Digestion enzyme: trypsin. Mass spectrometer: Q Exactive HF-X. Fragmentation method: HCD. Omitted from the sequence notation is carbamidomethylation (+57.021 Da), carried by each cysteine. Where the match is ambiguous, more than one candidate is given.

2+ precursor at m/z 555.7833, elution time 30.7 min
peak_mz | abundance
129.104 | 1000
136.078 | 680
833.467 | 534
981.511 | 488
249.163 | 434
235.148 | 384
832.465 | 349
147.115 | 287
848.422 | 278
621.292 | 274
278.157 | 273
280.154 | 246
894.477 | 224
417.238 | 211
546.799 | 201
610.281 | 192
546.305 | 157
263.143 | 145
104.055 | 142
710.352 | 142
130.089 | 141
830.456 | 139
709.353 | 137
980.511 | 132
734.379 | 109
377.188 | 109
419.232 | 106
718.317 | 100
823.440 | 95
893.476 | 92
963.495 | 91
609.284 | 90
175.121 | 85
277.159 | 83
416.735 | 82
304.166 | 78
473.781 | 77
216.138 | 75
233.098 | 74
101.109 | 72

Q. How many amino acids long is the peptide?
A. Residues: 10.

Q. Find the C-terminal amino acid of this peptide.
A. Lysine, symbol K.

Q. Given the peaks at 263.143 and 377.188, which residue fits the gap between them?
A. The distance between the peaks is 114.045, which fits the residue mass of asparagine (N), 114.043.

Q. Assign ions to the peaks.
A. 147.115 y(1), 419.232 y(4), 621.292 y(6), 734.379 y(7), 848.422 y(8), 263.143 b(2), 377.188 b(3), 129.104 y(1)-H2O, 130.089 y(1)-NH3, 235.148 a(2), 101.109 immonium K, 136.078 immonium Y

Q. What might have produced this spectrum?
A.
1) VYNISDGNTK (0.99)

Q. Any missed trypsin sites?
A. No missed sites.

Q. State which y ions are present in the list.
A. y1, y4, y6, y7 and y8.